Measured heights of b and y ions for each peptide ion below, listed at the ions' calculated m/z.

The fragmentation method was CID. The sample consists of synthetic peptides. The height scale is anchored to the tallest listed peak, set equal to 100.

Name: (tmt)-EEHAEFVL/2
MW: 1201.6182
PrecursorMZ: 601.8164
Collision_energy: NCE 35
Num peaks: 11
231.170 1 y2
348.679 2 b4^2+
413.201 18 b5^2+
486.735 100 b6^2+
488.255 3 b2
507.281 1 y4
536.269 56 b7^2+
625.314 3 b3
696.351 3 b4
825.394 6 b5
972.462 3 b6

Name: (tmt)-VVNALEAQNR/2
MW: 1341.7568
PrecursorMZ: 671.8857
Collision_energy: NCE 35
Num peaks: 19
289.162 3 y2
329.239 48 b1
365.696 2 y6^2+
417.220 5 y3
428.307 35 b2
458.236 2 y8^2+
488.258 99 y4
542.350 23 b3
613.387 34 b4
617.300 15 y5
726.471 34 b5
730.384 19 y6
801.421 20 y7
855.514 100 b6
915.464 48 y8
926.551 22 b7
1014.533 86 y9
1054.609 18 b8
1168.652 13 b9

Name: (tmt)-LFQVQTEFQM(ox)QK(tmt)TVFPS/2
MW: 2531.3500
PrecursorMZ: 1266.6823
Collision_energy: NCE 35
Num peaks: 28
490.323 3 b2
618.381 8 b3
717.450 9 b4
845.508 8 b5
907.545 3 y6
908.461 2 y13^2+
946.556 6 b6
957.995 2 y14^2+
992.042 12 b12^2+
1022.025 3 y15^2+
1035.604 3 y7
1042.566 29 b13^2+
1075.599 9 b7
1092.100 52 b14^2+
1095.559 3 y16^2+
1165.635 100 b15^2+
1182.639 6 y8
1214.161 5 b16^2+
1222.667 17 b8
1310.698 3 y9
1350.725 6 b9
1457.766 3 y10
1497.761 2 b10
1586.809 2 y11
1625.819 2 b11
1687.856 3 y12
1815.915 2 y13
1914.983 2 y14

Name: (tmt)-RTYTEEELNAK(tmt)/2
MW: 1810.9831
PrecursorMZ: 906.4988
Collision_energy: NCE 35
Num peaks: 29
376.276 38 y1
386.271 11 b1
447.313 96 y2
466.766 2 y6^2+
487.319 5 b2
505.261 2 b6^2+
531.287 5 y7^2+
561.356 14 y3
569.783 5 b7^2+
581.811 15 y8^2+
626.325 4 b8^2+
650.382 5 b3
663.343 2 y9^2+
674.440 58 y4
683.346 52 b9^2+
718.865 9 b10^2+
751.430 9 b4
803.482 31 y5
880.473 43 b5
932.525 27 y6
1009.515 25 b6
1061.568 6 y7
1138.558 41 b7
1162.615 10 y8
1251.642 10 b8
1325.679 15 y9
1365.685 100 b9
1426.726 27 y10
1436.722 31 b10

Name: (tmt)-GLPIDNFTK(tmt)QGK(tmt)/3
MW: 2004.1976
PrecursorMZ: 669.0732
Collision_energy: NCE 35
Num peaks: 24
287.192 13 b1
376.276 3 y1
400.276 22 b2
433.297 9 y2
459.810 6 y4^2+
510.334 8 y5^2+
561.356 10 y3
583.869 7 y6^2+
610.413 5 b4
640.890 100 y7^2+
698.403 6 y8^2+
722.932 11 b9^2+
725.440 47 b5
754.945 3 y9^2+
786.961 12 b10^2+
803.472 83 y10^2+
815.472 3 b11^2+
839.482 6 b6
860.014 5 y11^2+
918.614 5 y4
986.551 2 b7
1019.661 3 y5
1087.599 1 b8
1280.773 2 y7

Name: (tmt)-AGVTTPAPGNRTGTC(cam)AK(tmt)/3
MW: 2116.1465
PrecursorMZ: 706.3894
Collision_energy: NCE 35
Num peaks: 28
301.207 7 b1
358.229 10 b2
376.276 7 y1
447.313 5 y2
457.297 14 b3
511.784 1 y7^2+
558.345 13 b4
568.806 2 y8^2+
597.317 4 y9^2+
607.344 6 y3
626.354 13 b11^2+
645.843 16 y10^2+
659.393 22 b5
676.878 5 b12^2+
681.362 2 y11^2+
729.888 30 y12^2+
765.413 7 y5
780.412 17 y13^2+
827.482 22 b7
830.936 40 y14^2+
835.928 2 b15^2+
866.460 13 y6
871.446 2 b16^2+
880.470 5 y15^2+
908.980 33 y16^2+
981.557 100 b9
1290.679 2 y10
1458.768 2 y12

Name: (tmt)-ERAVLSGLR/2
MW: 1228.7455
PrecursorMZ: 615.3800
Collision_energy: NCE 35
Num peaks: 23
175.119 7 y1
288.203 3 y2
343.213 1 b4^2+
345.224 6 y3
358.227 1 y7^2+
359.213 18 b1
399.755 4 b5^2+
432.257 7 y4
436.277 60 y8^2+
443.271 7 b6^2+
471.782 16 b7^2+
515.314 22 b2
528.324 32 b8^2+
545.341 10 y5
586.351 100 b3
644.409 10 y6
685.419 10 b4
715.446 41 y7
798.503 10 b5
871.547 16 y8
885.536 4 b6
942.557 10 b7
1055.641 79 b8

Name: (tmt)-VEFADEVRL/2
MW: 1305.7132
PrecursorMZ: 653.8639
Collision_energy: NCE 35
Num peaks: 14
329.239 7 b1
387.271 59 y3
458.281 15 b2
516.314 58 y4
588.317 27 b8^2+
605.350 8 b3
631.341 3 y5
676.387 10 b4
702.378 3 y6
791.414 100 b5
849.446 17 y7
920.456 90 b6
978.489 17 y8
1019.525 10 b7

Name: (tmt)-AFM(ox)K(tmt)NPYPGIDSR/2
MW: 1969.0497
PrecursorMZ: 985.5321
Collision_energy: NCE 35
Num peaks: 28
377.178 7 y3
448.276 7 b2
452.730 1 y8^2+
547.283 4 y5
595.311 1 b3
644.336 65 y6
663.868 3 b7^2+
688.380 1 y10^2+
712.394 2 b8^2+
740.905 2 b9^2+
797.447 3 b10^2+
807.400 8 y7
835.432 13 y12^2+
854.960 14 b11^2+
898.476 13 b12^2+
904.452 31 y8
952.569 13 b4
1018.495 8 y9
1066.612 21 b5
1163.665 1 b6
1326.728 53 b7
1375.753 9 y10
1480.802 5 b9
1522.789 2 y11
1593.886 8 b10
1669.857 3 y12
1708.913 100 b11
1795.945 4 b12

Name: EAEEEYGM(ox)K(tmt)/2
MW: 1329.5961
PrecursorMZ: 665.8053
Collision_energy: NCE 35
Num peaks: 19
201.087 1 b2
330.130 16 b3
372.202 2 y4^2+
376.276 43 y1
436.723 6 y5^2+
459.172 8 b4
501.244 11 y6^2+
523.311 20 y2
565.766 13 y7^2+
580.333 100 y3
588.215 22 b5
601.284 18 y8^2+
743.396 71 y4
751.278 26 b6
808.300 8 b7
872.439 25 y5
955.335 19 b8
1001.481 10 y6
1130.524 4 y7

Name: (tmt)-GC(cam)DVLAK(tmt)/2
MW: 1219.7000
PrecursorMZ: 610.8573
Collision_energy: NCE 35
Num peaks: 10
287.192 4 b1
376.276 22 y1
447.222 30 b2
560.397 22 y3
562.249 100 b3
659.465 80 y4
661.318 20 b4
774.402 27 b5
845.439 18 b6
934.523 5 y6

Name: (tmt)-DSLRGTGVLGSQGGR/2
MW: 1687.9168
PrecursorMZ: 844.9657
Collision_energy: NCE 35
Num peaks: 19
345.197 3 b1
561.274 2 y6
629.355 1 y13^2+
672.871 100 y14^2+
674.358 2 y7
700.888 14 b12^2+
701.414 4 b4
729.399 2 b13^2+
757.910 4 b14^2+
758.436 3 b5
773.426 2 y8
830.448 3 y9
931.496 1 y10
988.517 9 y11
1015.573 1 b8
1128.657 1 b9
1185.679 1 b10
1344.734 2 y14
1514.812 2 b14